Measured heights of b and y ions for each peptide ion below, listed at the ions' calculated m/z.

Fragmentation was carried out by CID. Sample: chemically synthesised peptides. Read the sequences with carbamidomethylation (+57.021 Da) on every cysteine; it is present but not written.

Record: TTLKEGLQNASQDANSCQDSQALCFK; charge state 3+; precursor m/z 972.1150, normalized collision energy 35
294.18 12 y(2)
436.25 4 b(8)^2
444.28 3 b(4)
454.21 100 y(3)
493.27 2 b(9)^2
528.79 6 b(10)^2
548.76 2 y(9)^2
567.30 45 y(4)
572.30 2 b(11)^2
573.32 11 b(5)
628.77 6 y(10)^2
630.35 5 b(6)
636.33 4 b(12)^2
638.33 58 y(5)
672.29 9 y(11)^2
693.85 11 b(13)^2
729.31 18 y(12)^2
743.43 21 b(7)
764.83 16 y(13)^2
766.39 21 y(6)
786.39 36 b(15)^2
822.34 18 y(14)^2
829.90 23 b(16)^2
853.42 61 y(7)
871.49 39 b(8)
886.37 20 y(15)^2
909.92 11 b(17)^2
929.89 59 y(16)^2
985.53 10 b(9)
1022.43 37 y(18)^2
1031.46 43 b(19)^2
1056.57 53 b(10)
1074.98 11 b(20)^2
1086.46 23 y(19)^2
1096.51 36 y(9)
1139.01 12 b(21)^2
1143.00 7 y(20)^2
1143.60 25 b(11)
1171.51 12 y(21)^2
1174.52 38 b(22)^2
1231.07 62 b(23)^2
1236.03 19 y(22)^2
1256.54 40 y(10)
1271.66 29 b(12)
1300.08 11 y(23)^2
1311.08 15 b(24)^2
1343.57 47 y(11)
1356.62 21 y(24)^2
1384.62 21 b(25)^2
1386.69 22 b(13)
1407.15 3 y(25)^2
1457.61 52 y(12)
1528.65 12 y(13)
1571.77 12 b(15)
1643.68 13 y(14)
1658.80 7 b(16)

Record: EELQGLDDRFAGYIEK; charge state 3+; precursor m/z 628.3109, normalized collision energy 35
259.09 1 b(2)
340.68 1 y(6)^2
372.18 1 b(3)
389.24 1 y(3)
414.22 1 y(7)^2
492.27 2 y(8)^2
500.24 1 b(4)
549.78 22 y(9)^2
552.30 2 y(4)
557.26 1 b(5)
602.29 2 b(10)^2
607.30 73 y(10)^2
609.32 16 y(5)
663.84 10 y(11)^2
680.36 6 y(6)
692.35 100 y(12)^2
747.85 17 b(13)^2
756.38 15 y(13)^2
785.37 1 b(7)
804.39 1 b(14)^2
812.92 21 y(14)^2
827.43 2 y(7)

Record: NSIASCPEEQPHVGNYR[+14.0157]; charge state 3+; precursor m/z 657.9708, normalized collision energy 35
202.08 1 b(2)
315.17 15 b(3)
386.20 6 b(4)
428.72 3 y(7)^2
473.24 2 b(5)
492.75 3 y(8)^2
557.28 2 y(9)^2
621.80 1 y(10)^2
622.33 2 y(5)
633.27 5 b(6)
670.32 39 y(11)^2
750.34 20 y(12)^2
793.85 50 y(13)^2
829.37 100 y(14)^2
856.44 2 y(7)
859.36 1 b(8)
885.92 18 y(15)^2

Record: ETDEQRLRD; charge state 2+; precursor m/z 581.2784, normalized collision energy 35
290.15 8 y(2)
344.20 40 y(5)^2
403.23 16 y(3)
408.72 100 y(6)^2
466.23 20 y(7)^2
514.76 92 b(8)^2
516.76 76 y(8)^2
559.33 16 y(4)

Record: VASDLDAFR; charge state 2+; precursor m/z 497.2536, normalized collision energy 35
171.11 14 b(2)
175.12 3 y(1)
258.14 3 b(3)
322.19 5 y(2)
373.17 8 b(4)
393.22 73 y(3)
412.20 11 y(7)^2
447.72 5 y(8)^2
508.25 24 y(4)
601.28 5 b(6)
621.34 16 y(5)
672.32 8 b(7)
736.36 14 y(6)
819.39 5 b(8)
823.39 100 y(7)
894.43 11 y(8)

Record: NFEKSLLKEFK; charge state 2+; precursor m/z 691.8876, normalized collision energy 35
262.12 2 b(2)
294.18 67 y(2)
332.71 3 y(5)^2
360.19 5 b(6)^2
389.25 7 y(6)^2
391.16 2 b(3)
416.73 6 b(7)^2
423.22 22 y(3)
432.76 6 y(7)^2
480.78 6 b(8)^2
496.81 6 y(8)^2
519.26 46 b(4)
545.30 14 b(9)^2
551.32 43 y(4)
561.33 7 y(9)^2
606.29 18 b(5)
618.83 37 b(10)^2
634.87 100 y(10)^2
664.40 51 y(5)
719.37 98 b(6)
777.49 27 y(6)
832.46 50 b(7)
864.52 76 y(7)
960.55 23 b(8)
992.61 1 y(8)
1089.59 79 b(9)
1236.66 40 b(10)

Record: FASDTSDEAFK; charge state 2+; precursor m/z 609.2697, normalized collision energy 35
219.11 19 b(2)
294.18 3 y(2)
306.14 4 b(3)
365.22 4 y(3)
421.17 8 b(4)
494.26 6 y(4)
500.22 5 y(9)^2
522.22 6 b(5)
535.74 2 y(10)^2
696.32 19 y(6)
724.28 2 b(7)
797.37 19 y(7)
853.32 2 b(8)
912.39 14 y(8)
924.36 3 b(9)
999.43 100 y(9)
1070.46 5 y(10)
1071.43 7 b(10)

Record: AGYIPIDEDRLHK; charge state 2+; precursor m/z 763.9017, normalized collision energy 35
284.17 5 y(2)
292.13 32 b(3)
405.21 11 b(4)
456.73 5 y(7)^2
502.27 9 b(5)
513.27 5 y(8)^2
553.36 30 y(4)
561.80 64 y(9)^2
565.78 5 b(10)^2
615.35 30 b(6)
618.34 32 y(10)^2
622.32 7 b(11)^2
668.38 9 y(5)
690.85 34 b(12)^2
699.87 68 y(11)^2
728.38 30 y(12)^2
730.38 16 b(7)
797.43 18 y(6)
859.42 9 b(8)
912.45 11 y(7)
974.45 5 b(9)
1025.54 9 y(8)
1122.59 100 y(9)
1130.55 2 b(10)
1243.63 7 b(11)
1380.69 5 b(12)
1398.74 2 y(11)

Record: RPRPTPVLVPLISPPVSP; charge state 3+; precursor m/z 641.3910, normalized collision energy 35
203.10 5 y(2)
399.22 3 y(4)
459.29 4 b(8)^2
496.28 16 y(5)
508.82 25 b(9)^2
557.35 3 b(10)^2
583.31 10 y(6)
608.36 1 b(5)
613.89 9 b(11)^2
670.43 19 b(12)^2
705.42 9 b(6)
713.95 39 b(13)^2
762.47 8 b(14)^2
804.48 3 b(7)
860.54 100 b(16)^2
904.05 59 b(17)^2
906.53 8 y(9)

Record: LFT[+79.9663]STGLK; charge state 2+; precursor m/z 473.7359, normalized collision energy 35
147.11 10 y(1)
209.64 1 y(4)^2
253.15 1 y(5)^2
260.20 7 y(2)
261.16 42 b(2)
317.22 8 y(3)
417.19 27 y(7)^2
418.27 18 y(4)
442.17 47 b(3)
505.30 37 y(5)
529.21 2 b(4)
630.25 3 b(5)
686.31 100 y(6)
687.27 30 b(6)
800.36 8 b(7)
833.38 34 y(7)